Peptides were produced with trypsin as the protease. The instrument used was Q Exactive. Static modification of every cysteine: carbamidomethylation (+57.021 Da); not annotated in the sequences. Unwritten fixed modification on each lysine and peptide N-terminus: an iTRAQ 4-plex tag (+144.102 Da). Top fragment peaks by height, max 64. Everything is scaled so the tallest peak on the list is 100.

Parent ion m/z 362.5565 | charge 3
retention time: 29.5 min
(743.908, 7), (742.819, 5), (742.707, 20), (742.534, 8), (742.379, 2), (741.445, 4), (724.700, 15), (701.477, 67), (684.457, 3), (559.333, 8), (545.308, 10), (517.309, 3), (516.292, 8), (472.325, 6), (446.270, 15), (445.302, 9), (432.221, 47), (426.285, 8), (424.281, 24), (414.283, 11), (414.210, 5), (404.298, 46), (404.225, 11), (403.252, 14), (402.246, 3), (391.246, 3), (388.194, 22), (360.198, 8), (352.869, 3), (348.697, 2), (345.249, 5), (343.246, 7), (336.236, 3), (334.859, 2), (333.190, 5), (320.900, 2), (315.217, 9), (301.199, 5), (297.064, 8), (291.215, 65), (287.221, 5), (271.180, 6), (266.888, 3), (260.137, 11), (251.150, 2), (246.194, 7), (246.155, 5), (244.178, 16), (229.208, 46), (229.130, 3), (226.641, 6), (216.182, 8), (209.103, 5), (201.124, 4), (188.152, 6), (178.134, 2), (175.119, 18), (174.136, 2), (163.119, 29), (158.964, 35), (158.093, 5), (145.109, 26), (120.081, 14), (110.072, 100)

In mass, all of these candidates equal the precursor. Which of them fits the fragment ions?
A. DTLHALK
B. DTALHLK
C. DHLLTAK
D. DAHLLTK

Answer: B

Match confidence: confident, 98%
Ions assigned: 110.072 imm H, 145.109 intact tag, 260.137 b1+, 271.180 y3++, 291.215 y1+, 333.190 a2+, 404.225 a3+, 404.298 y2+, 414.210 b3-H2O+, 432.221 b3+, 517.309 a4+, 545.308 b4+